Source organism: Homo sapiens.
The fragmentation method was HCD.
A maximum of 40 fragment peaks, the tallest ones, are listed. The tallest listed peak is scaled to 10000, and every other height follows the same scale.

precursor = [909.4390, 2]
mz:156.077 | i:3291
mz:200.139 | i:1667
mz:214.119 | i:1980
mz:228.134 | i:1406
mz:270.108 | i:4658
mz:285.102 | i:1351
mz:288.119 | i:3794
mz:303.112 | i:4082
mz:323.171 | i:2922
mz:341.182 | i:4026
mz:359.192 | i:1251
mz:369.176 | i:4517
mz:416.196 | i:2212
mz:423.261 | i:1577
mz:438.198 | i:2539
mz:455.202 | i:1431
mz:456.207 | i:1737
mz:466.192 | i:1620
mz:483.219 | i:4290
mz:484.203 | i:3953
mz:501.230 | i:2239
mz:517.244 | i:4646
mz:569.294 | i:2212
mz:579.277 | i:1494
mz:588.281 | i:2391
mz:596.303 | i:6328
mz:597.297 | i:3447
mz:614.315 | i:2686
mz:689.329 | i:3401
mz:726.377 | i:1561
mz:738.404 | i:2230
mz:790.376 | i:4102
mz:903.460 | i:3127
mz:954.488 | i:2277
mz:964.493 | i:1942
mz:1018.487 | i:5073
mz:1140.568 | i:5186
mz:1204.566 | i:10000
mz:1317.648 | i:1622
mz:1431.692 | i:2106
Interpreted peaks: 156.08 is y_1 +H; 303.11 is y_2 +M[Oxidation]; 416.20 is y_3 +L; 517.24 is y_4 +T; 588.28 is y_5 +A; 689.33 is y_6 +T; 790.38 is y_7 +T; 903.46 is y_8 +L; 1018.49 is y_9 +D; 1204.57 is y_10 +W; 1317.65 is y_11 +I; 1431.69 is y_12 +N; 288.12 is b_3 +EGT; 501.23 is b_5 +VN; 614.32 is b_6 +I; 285.10 is y_2-H2O; 726.38 is y_7-CH4SO; 954.49 is y_9-CH4SO; 1140.57 is y_10-CH4SO; 270.11 is b_3-H2O; 369.18 is b_4-H2O; 483.22 is b_5-H2O; 484.20 is b_5-NH3; 596.30 is b_6-H2O; 200.14 is internal NI-CO; 214.12 is internal VN; 228.13 is internal NI
Candidates: {"EGTVNIWDLTTATLM[Oxidation]H": 0.99}
Formula: C79H124N20O27S
Mass error: -1.7 ppm
Protein: Protein FAN (NSMAF, Q92636)
Protein's organism: Homo sapiens
Residues whose order the peaks leave open: E1-T3